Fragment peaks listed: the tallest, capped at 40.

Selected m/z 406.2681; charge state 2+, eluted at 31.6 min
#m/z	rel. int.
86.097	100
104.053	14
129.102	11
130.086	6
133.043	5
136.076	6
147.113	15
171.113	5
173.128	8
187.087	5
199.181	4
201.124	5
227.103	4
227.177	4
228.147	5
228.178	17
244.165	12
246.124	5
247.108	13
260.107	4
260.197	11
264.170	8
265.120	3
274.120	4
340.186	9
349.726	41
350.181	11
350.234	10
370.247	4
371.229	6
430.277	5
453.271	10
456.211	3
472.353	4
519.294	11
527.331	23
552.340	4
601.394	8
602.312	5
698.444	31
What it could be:
1) IPELLVK: probable, 95%
Modified residues: none
Calculated mass: 810.5215 Da
Precursor error: +0.2 ppm
Explained intensity: 55%
Bonds covered: 5 of 6
Residues the ladder does not order: L5-V6
Annotation:
y1: 147.113
y4: 472.353
y5: 601.394
y6: 698.444
y6++: 349.726
b3: 340.186
b4: 453.271
y1-H2O: 129.102
y1-NH3: 130.086
internal LL-CO: 199.181
internal PE: 227.103
internal LL: 227.177
internal PELLV: 552.340
L/I immonium: 86.097

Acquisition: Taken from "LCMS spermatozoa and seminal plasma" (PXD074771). The sample material stems from Equus caballus. Sample details: material: spermatozoa (semen pellet). The sample was digested using trypsin. Tandem mass spectra were obtained on Q Exactive HF by means of HCD fragmentation.